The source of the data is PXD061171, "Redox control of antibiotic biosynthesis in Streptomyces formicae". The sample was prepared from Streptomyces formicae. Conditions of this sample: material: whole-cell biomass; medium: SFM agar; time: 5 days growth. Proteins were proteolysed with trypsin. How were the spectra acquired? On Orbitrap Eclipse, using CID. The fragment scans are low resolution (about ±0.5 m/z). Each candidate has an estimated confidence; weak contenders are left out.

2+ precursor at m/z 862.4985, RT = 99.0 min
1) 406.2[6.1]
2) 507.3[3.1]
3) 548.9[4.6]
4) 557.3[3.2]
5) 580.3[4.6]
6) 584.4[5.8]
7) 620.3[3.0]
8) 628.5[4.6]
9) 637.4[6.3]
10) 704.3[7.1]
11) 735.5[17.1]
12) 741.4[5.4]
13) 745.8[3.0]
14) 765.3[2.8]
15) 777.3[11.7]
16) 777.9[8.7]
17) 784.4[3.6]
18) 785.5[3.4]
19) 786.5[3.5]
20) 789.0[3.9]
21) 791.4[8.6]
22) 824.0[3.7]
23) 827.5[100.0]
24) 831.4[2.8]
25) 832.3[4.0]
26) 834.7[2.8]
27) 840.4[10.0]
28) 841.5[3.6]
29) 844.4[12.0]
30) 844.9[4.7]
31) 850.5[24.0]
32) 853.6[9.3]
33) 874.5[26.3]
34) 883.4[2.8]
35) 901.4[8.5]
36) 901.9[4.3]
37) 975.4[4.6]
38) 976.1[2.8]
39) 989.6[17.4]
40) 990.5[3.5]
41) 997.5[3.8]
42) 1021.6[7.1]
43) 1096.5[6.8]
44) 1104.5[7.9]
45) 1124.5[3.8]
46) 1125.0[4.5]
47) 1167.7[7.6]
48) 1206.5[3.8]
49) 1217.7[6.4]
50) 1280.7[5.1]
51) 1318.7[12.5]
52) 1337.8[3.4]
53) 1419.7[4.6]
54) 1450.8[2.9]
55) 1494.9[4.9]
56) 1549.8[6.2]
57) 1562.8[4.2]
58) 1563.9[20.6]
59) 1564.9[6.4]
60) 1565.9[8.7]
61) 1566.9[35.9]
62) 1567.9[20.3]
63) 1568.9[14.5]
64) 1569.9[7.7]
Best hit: [+304.2071]-TTLDDFVALGLVR, firm, 99%
Formula: C72[13C]7H131N17[15N]2O23; Organism: Streptomyces formicae; Precursor neutral mass: 1722.982 Da
Ion assignments: b1 = 406.2; b2 = 507.3; y5 = 557.3; b3 = 620.3; y6 = 628.5; b4 = 735.5; b5-H2O = 832.3; b5 = 850.5; prec-H2O 2+ = 853.6; y8 = 874.5; y9 = 989.6; y9 13C = 990.5; b6 = 997.5; b7 = 1096.5; y10 = 1104.5; b8 = 1167.7; y11 = 1217.7; b9 = 1280.7; y12 = 1318.7; b10 = 1337.8; b11 = 1450.8; b12 = 1549.8